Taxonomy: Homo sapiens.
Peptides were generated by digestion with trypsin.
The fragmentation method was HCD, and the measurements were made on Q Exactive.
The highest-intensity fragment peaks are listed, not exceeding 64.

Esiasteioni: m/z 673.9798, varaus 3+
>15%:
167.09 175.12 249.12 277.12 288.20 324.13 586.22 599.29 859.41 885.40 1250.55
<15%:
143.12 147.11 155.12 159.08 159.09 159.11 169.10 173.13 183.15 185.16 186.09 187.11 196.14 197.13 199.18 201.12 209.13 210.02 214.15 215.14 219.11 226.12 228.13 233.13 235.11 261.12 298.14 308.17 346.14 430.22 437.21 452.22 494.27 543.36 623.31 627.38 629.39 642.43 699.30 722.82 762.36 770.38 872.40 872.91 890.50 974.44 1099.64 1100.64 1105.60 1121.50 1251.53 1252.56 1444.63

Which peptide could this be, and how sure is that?
* FESVIH[Carbamidomethyl]EFDPYFNYR (90%)

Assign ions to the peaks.
175.12 y1; 452.22 y3; 599.29 y4; 762.36 y5; 859.41 y6; 974.44 y7; 1121.50 y8; 1250.55 y9; 1444.63 y10; 722.82 y10++; 872.40 y13++; 277.12 b2; 770.38 b6; 346.14 b3-H2O; 249.12 a2; 437.21 internal-IH[Carbamidomethyl]E; 494.27 internal-SVIH[Carbamidomethyl]; 586.22 internal-H[Carbamidomethyl]EFD; 872.91 y13++ 13C